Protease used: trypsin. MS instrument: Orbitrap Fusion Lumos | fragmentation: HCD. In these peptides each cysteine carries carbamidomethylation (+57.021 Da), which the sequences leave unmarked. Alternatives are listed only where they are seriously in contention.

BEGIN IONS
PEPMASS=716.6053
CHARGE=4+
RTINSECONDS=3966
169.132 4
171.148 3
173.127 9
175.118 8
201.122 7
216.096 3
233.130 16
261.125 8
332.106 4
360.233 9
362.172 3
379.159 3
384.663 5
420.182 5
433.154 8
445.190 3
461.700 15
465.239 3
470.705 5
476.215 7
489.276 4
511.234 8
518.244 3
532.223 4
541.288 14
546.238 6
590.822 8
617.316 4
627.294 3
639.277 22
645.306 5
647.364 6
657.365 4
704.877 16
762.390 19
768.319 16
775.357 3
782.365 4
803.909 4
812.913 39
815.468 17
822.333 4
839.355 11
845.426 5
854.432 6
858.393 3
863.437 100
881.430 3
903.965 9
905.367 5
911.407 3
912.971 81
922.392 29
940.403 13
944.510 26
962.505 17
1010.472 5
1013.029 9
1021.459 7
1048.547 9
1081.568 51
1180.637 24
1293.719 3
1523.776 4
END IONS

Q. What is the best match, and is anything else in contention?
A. M(ox)ITNYEATVVTTDDIVHEVNLEGKR
Conf.: 0.99
Could also be: none

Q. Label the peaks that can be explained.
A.
175.118: y(1)
360.233: y(3)
489.276: y(4)
815.468: y(7)
944.510: y(8)
1081.568: y(9)
541.288: y(9)^2
1180.637: y(10)
590.822: y(10)^2
1293.719: y(11)
647.364: y(11)^2
704.877: y(12)^2
1523.776: y(13)
762.390: y(13)^2
812.913: y(14)^2
863.437: y(15)^2
912.971: y(16)^2
962.505: y(17)^2
1013.029: y(18)^2
1048.547: y(19)^2
261.125: b(2)
362.172: b(3)
476.215: b(4)
639.277: b(5)
768.319: b(6)
839.355: b(7)
940.403: b(8)
803.909: y(14)-18^2
854.432: y(15)-18^2
903.965: y(16)-18^2
775.357: b(7)-64
822.333: b(7)-17
922.392: b(8)-18
1021.459: b(9)-18
233.130: a(2)
173.127: internal TV-28
201.122: internal TV
216.096: internal TN
332.106: internal TDD
379.159: internal TNY
433.154: internal TTDD
445.190: internal TDDI

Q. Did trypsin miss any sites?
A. 1: after K24.

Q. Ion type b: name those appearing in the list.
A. b2, b3, b4, b5, b6, b7 and b8.

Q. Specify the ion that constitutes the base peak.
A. Ion y(15)^2 is the peak at m/z 863.437: the last 15 residues (TTDDIVHEVNLEGKR), charge 2+.